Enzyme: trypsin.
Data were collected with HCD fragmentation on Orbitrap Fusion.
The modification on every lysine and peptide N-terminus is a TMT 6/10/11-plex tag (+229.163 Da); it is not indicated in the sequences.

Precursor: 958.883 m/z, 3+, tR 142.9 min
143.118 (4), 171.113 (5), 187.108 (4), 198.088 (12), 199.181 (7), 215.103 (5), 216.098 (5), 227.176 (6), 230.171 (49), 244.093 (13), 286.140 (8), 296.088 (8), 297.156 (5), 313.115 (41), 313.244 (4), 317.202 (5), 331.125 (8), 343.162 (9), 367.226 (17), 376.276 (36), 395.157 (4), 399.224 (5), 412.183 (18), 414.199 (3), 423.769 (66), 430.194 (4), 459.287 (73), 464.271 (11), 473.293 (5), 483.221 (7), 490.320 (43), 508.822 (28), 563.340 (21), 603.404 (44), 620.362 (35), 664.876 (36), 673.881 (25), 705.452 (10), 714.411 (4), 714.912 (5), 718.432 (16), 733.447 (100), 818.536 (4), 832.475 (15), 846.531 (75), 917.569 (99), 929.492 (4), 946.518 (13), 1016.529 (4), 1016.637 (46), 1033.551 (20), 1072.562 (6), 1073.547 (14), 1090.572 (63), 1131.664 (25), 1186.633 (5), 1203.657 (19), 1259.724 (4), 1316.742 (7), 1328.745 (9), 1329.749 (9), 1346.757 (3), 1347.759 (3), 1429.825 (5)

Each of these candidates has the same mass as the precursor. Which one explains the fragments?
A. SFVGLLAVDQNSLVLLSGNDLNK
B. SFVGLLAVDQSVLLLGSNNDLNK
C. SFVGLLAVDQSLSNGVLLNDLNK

(B)
How many b and y ions does each candidate match? 15 for A, 22 for B and 16 for C.

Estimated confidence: 99%
Fragment assignments:
- b5, 733.447
- b7, 917.569
- b6, 846.531
- y8, 1090.572
- tag ion, 230.171
- b8, 1016.637
- y3, 603.404
- y2, 490.320
- internal DQS-H2O, 313.115
- y1, 376.276
- b4, 620.362
- b9, 1131.664
- b3, 563.340
- y7, 1033.551
- y9, 1203.657
- y4, 718.432
- y5, 832.475
- y8-NH3, 1073.547
- y6, 946.518
- internal DQ, 244.093
- internal QS-H2O, 198.088
- b2, 464.271
- a5, 705.452
- internal VDQ, 343.162
- b11-H2O iso1, 1329.749
- b11-H2O, 1328.745
- internal AVD, 286.140
- internal DQS, 331.125
- y10, 1316.742
- internal LL-CO, 199.181
- y8-H2O, 1072.562
- internal LL, 227.176
- y2-NH3, 473.293
- internal VD, 215.103
- internal GL, 171.113
- internal LAVD, 399.224
- y9-NH3, 1186.633
- b1, 317.202
- y11, 1429.825
- internal QS, 216.098
- internal SV, 187.108
- y6-NH3, 929.492
- a6, 818.536
- b10, 1259.724
- internal GL-CO, 143.118
- internal VDQS, 430.194
- y7-NH3, 1016.529
- b11 iso1, 1347.759
- internal AVDQ, 414.199
- b11, 1346.757